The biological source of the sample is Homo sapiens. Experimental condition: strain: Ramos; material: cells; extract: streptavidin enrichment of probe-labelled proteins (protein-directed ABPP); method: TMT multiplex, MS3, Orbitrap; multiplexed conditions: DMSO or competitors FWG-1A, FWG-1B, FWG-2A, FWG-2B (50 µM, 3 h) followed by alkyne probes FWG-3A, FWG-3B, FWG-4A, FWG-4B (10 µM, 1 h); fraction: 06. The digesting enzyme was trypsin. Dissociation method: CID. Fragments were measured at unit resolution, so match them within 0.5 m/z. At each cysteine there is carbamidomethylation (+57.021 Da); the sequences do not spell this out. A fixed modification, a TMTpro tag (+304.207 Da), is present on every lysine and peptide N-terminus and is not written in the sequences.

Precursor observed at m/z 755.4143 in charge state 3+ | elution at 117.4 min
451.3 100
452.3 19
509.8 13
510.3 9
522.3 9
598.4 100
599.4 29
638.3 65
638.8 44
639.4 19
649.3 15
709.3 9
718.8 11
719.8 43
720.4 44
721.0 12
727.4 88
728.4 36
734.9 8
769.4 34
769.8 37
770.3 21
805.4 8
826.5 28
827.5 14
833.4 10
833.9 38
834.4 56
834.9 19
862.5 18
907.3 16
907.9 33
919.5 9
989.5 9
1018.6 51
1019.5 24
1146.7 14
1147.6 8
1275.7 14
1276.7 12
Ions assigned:
m/z 451.3: y1
m/z 452.3: y1+i
m/z 509.8: b7^2
m/z 598.4: y2
m/z 599.4: y2+i
m/z 638.3: b9^2
m/z 719.8: b10^2
m/z 727.4: y3
m/z 728.4: y3+i
m/z 769.8: b11^2
m/z 826.5: y4
m/z 827.5: y4+i
m/z 834.4: b12^2
m/z 862.5: b5
m/z 907.9: b13^2
m/z 919.5: b6
m/z 989.5: y5
m/z 1018.6: b7
m/z 1019.5: b7+i
m/z 1146.7: b8
m/z 1147.6: b8+i
m/z 1275.7: b9
m/z 1276.7: b9+i
Suggested sequence: LSEDLGVQEYVEFK, near certain
Monoisotopic mass: 2263.2233 Da
Matched intensity: 72%
Cleavages seen: 9 of 13
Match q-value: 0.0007
Protein: GDP-Man:Man(3)GlcNAc(2)-PP-Dol alpha-1,2-mannosyltransferase (ALG11, Q2TAA5)
Measured neutral mass: 2263.221 Da
Order not shown by the fragments: L1-L5